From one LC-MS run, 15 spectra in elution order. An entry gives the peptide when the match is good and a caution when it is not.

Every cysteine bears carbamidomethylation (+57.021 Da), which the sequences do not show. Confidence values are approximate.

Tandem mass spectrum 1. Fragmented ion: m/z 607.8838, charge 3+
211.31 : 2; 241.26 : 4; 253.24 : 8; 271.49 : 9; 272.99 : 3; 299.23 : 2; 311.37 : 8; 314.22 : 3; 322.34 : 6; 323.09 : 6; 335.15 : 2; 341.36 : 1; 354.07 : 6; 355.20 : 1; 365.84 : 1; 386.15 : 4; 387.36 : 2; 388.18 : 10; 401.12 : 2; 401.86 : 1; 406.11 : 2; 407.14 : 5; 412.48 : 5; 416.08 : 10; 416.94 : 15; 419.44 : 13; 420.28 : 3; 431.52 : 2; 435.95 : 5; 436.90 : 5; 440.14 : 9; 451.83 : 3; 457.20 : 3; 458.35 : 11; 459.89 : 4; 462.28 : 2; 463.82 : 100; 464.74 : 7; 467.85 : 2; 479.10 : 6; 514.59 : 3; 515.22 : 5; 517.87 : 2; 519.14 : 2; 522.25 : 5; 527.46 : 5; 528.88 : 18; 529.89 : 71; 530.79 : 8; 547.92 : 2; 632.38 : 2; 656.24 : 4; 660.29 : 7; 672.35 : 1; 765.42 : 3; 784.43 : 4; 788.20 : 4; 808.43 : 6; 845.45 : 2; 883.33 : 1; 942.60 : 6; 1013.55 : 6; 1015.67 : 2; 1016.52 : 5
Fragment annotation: nothing assigned
Best hit: no peptide assigned

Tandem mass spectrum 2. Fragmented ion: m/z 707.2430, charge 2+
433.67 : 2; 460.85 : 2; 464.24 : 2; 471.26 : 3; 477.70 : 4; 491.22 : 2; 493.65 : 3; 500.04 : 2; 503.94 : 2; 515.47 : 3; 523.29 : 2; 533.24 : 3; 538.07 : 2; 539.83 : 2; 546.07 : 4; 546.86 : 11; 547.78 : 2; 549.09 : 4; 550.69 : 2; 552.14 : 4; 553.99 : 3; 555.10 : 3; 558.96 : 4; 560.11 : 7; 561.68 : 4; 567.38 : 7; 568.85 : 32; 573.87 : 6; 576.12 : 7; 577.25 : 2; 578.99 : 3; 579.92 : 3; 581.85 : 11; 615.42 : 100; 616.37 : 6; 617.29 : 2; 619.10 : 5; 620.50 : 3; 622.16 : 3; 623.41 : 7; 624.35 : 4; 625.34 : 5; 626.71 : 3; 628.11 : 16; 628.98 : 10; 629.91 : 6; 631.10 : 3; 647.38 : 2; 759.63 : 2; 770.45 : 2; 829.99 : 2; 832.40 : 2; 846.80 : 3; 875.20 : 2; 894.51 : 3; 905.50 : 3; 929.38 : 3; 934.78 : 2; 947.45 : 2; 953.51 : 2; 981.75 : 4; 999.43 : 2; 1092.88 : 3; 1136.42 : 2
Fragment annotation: nothing assigned
Best hit: unassigned

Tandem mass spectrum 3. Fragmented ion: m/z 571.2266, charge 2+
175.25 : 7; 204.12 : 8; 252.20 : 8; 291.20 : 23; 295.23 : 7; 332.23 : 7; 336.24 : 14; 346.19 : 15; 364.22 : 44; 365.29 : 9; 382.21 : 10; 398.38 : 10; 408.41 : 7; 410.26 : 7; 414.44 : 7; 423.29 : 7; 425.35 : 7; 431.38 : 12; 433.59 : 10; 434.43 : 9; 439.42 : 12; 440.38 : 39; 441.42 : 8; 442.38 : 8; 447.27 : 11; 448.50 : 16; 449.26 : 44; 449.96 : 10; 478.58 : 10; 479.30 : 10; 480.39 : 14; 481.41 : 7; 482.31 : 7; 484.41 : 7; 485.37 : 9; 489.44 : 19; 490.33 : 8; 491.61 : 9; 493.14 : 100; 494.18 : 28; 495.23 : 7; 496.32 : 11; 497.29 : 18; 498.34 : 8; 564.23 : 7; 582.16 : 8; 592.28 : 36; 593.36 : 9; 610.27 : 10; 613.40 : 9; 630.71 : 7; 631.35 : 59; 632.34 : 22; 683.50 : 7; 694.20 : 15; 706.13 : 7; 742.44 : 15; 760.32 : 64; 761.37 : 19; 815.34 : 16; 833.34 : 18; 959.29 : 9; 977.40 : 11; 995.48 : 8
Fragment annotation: nothing assigned
Best hit: unidentified

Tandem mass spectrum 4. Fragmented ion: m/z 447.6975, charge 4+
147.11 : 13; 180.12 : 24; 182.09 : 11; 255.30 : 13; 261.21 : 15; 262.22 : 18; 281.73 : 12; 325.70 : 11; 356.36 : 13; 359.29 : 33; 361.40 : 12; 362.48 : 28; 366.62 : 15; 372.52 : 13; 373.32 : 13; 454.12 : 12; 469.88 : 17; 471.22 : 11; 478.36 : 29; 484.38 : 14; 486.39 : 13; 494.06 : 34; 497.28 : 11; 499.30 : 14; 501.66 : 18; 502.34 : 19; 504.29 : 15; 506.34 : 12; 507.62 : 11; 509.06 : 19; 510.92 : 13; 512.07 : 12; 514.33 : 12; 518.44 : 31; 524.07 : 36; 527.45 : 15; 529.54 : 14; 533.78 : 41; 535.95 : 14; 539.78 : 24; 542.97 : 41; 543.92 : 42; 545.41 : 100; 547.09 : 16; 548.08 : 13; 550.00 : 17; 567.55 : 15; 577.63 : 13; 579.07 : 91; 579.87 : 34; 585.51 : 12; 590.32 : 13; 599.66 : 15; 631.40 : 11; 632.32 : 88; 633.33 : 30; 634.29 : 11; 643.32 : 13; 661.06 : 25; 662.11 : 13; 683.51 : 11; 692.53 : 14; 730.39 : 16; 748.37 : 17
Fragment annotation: nothing assigned
Best hit: unidentified

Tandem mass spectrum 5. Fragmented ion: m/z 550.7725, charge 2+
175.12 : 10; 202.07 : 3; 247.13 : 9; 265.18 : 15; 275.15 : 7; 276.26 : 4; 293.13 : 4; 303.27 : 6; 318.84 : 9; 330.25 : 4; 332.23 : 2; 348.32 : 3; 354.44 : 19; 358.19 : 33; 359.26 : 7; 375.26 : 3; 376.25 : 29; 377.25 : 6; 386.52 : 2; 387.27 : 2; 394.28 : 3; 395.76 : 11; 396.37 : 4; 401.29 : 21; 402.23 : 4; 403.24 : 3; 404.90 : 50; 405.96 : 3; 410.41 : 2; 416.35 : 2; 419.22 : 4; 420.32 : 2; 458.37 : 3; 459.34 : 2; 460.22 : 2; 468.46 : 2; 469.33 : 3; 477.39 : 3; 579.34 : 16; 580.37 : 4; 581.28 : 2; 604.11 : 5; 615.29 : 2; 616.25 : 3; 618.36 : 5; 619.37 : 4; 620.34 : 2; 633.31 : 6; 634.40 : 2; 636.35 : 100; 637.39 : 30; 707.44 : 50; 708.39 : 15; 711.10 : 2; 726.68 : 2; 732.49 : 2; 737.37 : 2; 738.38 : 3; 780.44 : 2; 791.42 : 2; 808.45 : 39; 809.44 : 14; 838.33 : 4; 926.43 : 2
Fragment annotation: 636.35 [y5], 404.90 [y7(2+)], 707.44 [y6], 808.45 [y7], 637.39 [y5 13C], 376.25 [b3-18], 354.44 [y6(2+)], 579.34 [y4], 708.39 [y6 13C], 265.18 [a2], 809.44 [y7 13C], 395.76 [y7-18(2+)], 175.12 [y1], 318.84 [y5(2+)], 275.15 [b2-18], 303.27 [y2], 633.31 [b6-18], 377.25 [b3-18 13C], 618.36 [y5-18], 580.37 [y4 13C], 293.13 [b2], 394.28 [b3], 634.40 [b6-18 13C], 791.42 [y7-17], 926.43 [b8]
Best hit: EYTAGEFKR [fairly high]
Explained intensity: 73% | Protein: Protease SohB (B9G79_08230, A0A1Z3N7V7) | Residues the ladder does not order: E1-Y2, E6-F7

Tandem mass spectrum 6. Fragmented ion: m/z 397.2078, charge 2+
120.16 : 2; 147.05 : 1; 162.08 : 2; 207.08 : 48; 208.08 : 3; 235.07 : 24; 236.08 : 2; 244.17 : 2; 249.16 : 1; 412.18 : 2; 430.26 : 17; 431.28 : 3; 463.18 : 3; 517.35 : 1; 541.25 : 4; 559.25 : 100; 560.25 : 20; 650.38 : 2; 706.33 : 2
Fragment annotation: 559.25 [y5], 207.08 [a2], 235.07 [b2], 560.25 [y5 13C], 541.25 [y5-18], 244.17 [y2], 147.05 [y1]
Best hit: FSSDIPK [low]; or M[+15.9949]SDLLAK [very low]; or YAIDPSK [very low]

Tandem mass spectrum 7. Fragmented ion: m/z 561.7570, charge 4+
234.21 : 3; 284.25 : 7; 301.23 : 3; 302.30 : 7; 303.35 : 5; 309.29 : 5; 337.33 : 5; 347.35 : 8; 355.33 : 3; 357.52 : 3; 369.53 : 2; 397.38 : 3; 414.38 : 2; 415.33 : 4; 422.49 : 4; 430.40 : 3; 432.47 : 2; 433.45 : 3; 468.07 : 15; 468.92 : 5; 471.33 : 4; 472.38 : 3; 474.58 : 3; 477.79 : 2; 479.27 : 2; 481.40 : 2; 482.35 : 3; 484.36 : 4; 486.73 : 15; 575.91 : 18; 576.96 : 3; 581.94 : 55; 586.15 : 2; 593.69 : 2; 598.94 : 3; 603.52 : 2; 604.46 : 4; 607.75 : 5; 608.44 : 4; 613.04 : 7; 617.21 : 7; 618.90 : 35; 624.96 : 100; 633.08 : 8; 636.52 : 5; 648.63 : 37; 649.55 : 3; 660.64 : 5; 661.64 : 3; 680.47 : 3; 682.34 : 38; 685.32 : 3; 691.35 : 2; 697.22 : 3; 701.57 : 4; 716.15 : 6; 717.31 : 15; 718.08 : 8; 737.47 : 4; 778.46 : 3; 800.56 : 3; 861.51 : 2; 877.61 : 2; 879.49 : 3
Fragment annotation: nothing assigned
Best hit: no peptide assigned

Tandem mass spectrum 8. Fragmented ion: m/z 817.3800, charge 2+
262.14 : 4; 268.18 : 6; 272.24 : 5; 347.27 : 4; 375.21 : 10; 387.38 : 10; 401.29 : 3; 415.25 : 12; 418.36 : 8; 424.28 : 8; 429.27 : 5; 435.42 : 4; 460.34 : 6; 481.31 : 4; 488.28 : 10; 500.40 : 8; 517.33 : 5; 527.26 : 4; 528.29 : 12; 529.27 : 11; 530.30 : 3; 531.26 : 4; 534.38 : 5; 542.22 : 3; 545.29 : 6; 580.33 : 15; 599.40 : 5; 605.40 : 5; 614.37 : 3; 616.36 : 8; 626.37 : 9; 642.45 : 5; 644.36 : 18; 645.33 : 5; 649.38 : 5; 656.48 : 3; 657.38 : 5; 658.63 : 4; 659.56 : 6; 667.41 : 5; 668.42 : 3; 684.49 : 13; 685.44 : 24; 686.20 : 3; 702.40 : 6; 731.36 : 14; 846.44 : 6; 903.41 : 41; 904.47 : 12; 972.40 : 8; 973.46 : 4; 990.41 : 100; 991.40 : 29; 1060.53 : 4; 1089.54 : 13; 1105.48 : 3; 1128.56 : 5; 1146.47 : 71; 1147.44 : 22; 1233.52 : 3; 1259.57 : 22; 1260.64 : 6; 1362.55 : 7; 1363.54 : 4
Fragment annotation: nothing assigned
Best hit: unassigned

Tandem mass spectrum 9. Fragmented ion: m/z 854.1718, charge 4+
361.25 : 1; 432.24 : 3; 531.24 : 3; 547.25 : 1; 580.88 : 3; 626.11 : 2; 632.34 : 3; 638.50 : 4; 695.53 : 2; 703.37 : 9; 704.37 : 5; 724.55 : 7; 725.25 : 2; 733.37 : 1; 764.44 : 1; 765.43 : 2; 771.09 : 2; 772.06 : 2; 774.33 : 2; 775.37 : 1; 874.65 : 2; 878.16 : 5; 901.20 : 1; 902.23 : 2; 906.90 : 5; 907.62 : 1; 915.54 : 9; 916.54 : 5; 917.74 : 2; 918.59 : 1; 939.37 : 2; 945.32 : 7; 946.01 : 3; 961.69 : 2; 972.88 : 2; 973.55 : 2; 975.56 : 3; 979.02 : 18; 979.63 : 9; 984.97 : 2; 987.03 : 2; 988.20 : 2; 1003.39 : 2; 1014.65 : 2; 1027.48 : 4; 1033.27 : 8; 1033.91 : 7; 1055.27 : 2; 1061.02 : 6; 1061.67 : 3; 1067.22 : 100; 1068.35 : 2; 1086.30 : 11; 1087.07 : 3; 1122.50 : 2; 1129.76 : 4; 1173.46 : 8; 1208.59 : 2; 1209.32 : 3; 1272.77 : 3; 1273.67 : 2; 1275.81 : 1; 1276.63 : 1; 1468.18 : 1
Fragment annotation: 979.63 [y25(3+)], 878.16 [y15(2+)], 1027.48 [b9-18], 638.50 [y5], 939.37 [b16(2+)]
Best hit: FAM[+15.9949]LFSACTERSLEM[+15.9949]AFLNPSILNKSEFK [medium]

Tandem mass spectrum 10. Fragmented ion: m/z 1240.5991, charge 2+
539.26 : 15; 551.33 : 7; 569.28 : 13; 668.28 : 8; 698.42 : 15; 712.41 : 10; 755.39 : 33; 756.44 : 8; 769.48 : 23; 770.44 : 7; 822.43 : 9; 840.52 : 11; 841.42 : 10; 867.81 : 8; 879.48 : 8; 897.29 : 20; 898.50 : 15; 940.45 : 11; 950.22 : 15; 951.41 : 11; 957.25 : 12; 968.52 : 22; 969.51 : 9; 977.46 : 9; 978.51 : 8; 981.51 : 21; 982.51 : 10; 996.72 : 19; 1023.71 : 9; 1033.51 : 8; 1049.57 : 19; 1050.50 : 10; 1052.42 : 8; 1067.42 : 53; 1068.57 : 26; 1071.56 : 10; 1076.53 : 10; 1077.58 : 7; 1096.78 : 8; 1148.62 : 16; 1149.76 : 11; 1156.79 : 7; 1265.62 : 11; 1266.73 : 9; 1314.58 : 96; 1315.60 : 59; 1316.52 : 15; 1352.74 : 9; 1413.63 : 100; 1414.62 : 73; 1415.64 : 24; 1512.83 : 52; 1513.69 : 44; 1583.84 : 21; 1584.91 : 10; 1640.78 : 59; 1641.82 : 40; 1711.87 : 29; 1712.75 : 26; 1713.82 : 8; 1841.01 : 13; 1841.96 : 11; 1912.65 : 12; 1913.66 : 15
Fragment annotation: 1640.78 [b15], 1512.83 [b14], 1513.69 [y12], 1641.82 [b15 13C], 968.52 [y7], 840.52 [y6], 712.41 [y5], 1076.53 [y18(2+)], 969.51 [y7 13C]
Best hit: AQEPVLEAEEAETDKKSYWEK [fairly high]
Explained intensity: 20% | Protein: Uncharacterized protein (B9G79_16385, A0A1Z3NC27) | Residues the ladder does not order: A1-E3, P4-E9, E10-D14, S17-K21

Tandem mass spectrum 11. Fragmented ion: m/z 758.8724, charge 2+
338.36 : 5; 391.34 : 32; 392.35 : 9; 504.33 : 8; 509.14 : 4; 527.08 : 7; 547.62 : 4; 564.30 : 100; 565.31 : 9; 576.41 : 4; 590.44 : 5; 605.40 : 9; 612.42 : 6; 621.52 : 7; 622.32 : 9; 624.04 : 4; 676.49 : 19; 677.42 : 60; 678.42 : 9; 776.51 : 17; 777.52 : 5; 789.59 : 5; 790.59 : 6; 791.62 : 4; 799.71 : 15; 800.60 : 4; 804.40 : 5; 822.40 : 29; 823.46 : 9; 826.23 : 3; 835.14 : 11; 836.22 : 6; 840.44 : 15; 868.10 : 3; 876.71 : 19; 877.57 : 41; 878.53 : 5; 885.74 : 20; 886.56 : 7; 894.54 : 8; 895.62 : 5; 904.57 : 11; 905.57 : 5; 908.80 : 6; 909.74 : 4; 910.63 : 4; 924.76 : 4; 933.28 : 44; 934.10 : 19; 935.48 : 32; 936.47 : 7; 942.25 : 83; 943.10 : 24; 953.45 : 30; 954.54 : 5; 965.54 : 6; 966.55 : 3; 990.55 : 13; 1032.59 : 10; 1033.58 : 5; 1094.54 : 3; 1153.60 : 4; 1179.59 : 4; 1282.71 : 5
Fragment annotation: nothing assigned
Best hit: no peptide assigned

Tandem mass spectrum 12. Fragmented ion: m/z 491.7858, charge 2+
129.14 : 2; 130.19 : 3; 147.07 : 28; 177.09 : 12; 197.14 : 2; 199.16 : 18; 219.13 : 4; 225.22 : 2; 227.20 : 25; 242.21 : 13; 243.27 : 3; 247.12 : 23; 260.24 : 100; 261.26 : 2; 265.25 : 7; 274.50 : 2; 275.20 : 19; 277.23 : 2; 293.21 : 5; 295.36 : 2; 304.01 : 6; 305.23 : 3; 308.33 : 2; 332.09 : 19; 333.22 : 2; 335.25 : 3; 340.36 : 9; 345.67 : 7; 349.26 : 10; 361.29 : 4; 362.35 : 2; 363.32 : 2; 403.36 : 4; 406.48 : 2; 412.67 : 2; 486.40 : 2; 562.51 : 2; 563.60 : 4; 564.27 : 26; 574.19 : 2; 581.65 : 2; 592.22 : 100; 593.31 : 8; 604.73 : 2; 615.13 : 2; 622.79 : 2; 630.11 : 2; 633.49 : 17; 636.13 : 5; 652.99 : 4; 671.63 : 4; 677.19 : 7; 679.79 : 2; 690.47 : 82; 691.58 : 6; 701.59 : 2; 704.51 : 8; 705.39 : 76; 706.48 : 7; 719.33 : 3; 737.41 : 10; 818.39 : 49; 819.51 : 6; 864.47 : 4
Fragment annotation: 260.24 [y2], 592.22 [b5-18], 690.47 [y6], 705.39 [b6-18], 818.39 [b7-18], 147.07 [y1], 275.20 [b2-18], 332.09 [b3-18], 633.49 [y5], 242.21 [y2-18], 593.31 [b5-18 13C], 265.25 [a2], 706.48 [b6-18 13C], 819.51 [b7-18 13C], 691.58 [y6 13C], 293.21 [b2], 130.19 [y1-17], 486.40 [y4], 129.14 [y1-18]
Best hit: EYGFIILK [medium]

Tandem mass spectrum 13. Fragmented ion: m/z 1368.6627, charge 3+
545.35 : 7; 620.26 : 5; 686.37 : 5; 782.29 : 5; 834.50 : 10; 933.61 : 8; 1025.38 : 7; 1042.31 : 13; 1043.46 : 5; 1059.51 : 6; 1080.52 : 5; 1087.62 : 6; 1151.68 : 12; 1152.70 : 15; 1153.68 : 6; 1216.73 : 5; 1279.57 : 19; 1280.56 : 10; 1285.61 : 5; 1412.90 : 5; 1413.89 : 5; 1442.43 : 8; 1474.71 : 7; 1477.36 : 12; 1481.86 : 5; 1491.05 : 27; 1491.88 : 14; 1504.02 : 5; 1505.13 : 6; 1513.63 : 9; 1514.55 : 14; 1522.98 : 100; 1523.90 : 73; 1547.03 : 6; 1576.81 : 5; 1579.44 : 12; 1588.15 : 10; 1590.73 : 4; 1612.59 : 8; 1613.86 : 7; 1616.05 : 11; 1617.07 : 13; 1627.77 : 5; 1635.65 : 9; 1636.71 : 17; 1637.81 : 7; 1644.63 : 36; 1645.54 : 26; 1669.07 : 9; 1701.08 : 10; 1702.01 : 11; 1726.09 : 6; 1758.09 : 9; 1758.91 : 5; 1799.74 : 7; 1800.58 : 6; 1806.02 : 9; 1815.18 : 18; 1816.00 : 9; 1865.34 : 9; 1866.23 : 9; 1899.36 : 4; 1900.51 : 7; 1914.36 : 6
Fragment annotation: nothing assigned
Best hit: unidentified

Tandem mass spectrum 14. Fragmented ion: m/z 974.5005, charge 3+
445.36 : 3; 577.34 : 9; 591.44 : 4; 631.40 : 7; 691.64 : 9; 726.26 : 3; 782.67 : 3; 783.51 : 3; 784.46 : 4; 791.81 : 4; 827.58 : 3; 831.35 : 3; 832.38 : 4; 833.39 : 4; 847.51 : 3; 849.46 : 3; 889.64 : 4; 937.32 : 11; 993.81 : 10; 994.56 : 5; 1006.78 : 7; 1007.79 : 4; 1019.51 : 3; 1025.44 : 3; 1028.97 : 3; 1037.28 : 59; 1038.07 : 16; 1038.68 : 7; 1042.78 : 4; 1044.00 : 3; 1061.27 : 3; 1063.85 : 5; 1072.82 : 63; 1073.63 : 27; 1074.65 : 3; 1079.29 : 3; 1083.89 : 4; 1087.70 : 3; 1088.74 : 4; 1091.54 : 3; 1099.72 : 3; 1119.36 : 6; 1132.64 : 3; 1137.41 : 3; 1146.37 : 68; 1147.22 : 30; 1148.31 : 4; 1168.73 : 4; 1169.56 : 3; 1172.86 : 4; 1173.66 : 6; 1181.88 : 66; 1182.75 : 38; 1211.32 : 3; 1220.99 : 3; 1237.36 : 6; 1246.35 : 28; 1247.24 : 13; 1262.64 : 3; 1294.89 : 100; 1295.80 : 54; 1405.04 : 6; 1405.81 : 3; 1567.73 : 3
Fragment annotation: 1294.89 [y23(2+)], 1146.37 [y20(2+)], 1181.88 [y10 or y21(2+)], 1072.82 [y19(2+)], 1037.28 [y18(2+)], 1246.35 [y22(2+)], 937.32 [y16(2+)], 993.81 [y17(2+)], 691.64 [y12(2+)], 577.34 [y5], 631.40 [b6], 1405.04 [y25(2+)], 591.44 [y10(2+)], 849.46 [b8]
Best hit: IGYPEAFASLYQAEAERYGIDAVLFK [high]
Explained intensity: 56% | Protein: Putative soluble lytic transglycosylase (mltE, Q6MNV6) | Residues the ladder does not order: G2-Y3, E5-A6, Y11-E14, A15-E16, R17-D21, A22-K26

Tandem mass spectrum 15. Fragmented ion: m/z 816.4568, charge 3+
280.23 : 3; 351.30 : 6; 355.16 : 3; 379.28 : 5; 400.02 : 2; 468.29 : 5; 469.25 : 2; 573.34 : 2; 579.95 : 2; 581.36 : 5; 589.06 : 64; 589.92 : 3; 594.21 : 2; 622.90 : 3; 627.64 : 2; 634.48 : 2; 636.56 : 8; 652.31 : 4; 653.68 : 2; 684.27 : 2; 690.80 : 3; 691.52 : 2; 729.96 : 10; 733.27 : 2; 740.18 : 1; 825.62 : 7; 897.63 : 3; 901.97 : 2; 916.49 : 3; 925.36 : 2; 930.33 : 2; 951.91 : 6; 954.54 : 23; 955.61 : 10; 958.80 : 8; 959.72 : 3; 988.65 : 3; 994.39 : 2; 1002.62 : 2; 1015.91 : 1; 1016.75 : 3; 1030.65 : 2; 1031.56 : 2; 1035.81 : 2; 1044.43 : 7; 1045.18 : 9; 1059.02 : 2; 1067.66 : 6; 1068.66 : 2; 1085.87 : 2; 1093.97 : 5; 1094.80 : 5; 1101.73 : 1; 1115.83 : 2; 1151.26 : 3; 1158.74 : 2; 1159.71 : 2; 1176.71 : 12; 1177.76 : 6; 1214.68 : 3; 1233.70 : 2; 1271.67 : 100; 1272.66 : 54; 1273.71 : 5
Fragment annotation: nothing assigned
Best hit: unidentified

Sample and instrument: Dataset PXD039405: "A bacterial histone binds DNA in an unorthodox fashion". Sample details: organism: Bdellovibrio bacteriovorus; material: cells; extract: sucrose gradient top fraction (soluble cytosolic proteins); method: LTQ Orbitrap Velos, CID, 120 min stepped gradient. Proteins were cut into peptides with trypsin. The technique used to fragment the peptides was CID. Fragments were measured at unit resolution, so match them within 0.5 m/z.